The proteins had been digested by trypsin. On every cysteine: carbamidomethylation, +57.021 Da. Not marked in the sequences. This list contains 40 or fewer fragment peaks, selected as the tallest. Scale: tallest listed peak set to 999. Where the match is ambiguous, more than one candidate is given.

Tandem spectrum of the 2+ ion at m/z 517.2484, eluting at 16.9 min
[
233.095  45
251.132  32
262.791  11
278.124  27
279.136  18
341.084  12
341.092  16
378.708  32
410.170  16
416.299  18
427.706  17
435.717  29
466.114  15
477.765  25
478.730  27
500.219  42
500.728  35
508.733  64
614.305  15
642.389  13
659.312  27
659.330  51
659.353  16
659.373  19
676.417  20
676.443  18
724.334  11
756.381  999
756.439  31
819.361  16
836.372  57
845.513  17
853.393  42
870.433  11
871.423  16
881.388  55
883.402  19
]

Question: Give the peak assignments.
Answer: 341.092 = int PY(ph); 416.299 = y3; 435.717 = y6++; 508.733 = parent-NH3++; 659.330 = y4; 756.381 = y5; 853.393 = y6-NH3; 870.433 = y6

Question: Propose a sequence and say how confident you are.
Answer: YNPY(ph)LKR 95%

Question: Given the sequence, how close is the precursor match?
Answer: A theoretical m/z of 517.2470 puts the error at +2.8 ppm.